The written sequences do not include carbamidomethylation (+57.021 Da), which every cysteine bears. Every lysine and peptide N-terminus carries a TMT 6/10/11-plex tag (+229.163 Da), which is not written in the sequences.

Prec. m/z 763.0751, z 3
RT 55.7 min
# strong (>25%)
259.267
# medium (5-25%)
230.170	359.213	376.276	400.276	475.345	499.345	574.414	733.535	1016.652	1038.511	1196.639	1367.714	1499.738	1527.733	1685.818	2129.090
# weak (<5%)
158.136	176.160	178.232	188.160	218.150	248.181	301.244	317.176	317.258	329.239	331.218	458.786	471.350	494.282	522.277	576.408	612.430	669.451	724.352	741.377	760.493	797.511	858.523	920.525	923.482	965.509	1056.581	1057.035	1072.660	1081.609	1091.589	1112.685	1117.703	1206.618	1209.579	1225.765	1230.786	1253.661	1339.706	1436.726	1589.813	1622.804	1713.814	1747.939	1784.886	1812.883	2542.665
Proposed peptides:
1) EYW[+15.9949]KDGNCWVVK (fairly confident)
Modified residues: oxidation on W3 | Monoisotopic mass: 2286.2076 Da | Cleavages seen: 11 of 11 | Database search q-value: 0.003 | Source protein: Spore coat protein G (cotG, P39801) | Protein positions: 180-191 | Organism: Bacillus subtilis | Order not fixed by the main ion series: none
Peaks accounted for: 230.170 is cleaved tag, 331.218 is a1, 359.213 is b1, 376.276 is y1, 475.345 is y2, 494.282 is a2, 522.277 is b2, 574.414 is y3, 724.352 is b3, 760.493 is y4, 920.525 is y5, 1081.609 is b4, 1091.589 is y7, 1196.639 is b5, 1206.618 is y8, 1253.661 is b6, 1339.706 is a7, 1367.714 is b7, 1499.738 is a8, 1527.733 is b8, 1685.818 is a9, 1713.814 is b9, 1747.939 is y10-H2O, 1784.886 is a10, 1812.883 is b10

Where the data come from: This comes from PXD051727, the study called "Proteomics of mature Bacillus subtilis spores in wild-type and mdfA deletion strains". Organism: Bacillus subtilis PY79. Sample details: strain: PY79; material: mature spores; extract: high pH reversed-phase peptide fraction; fraction: 5. Proteins were subjected to digestion with trypsin. Data acquired on Orbitrap Fusion.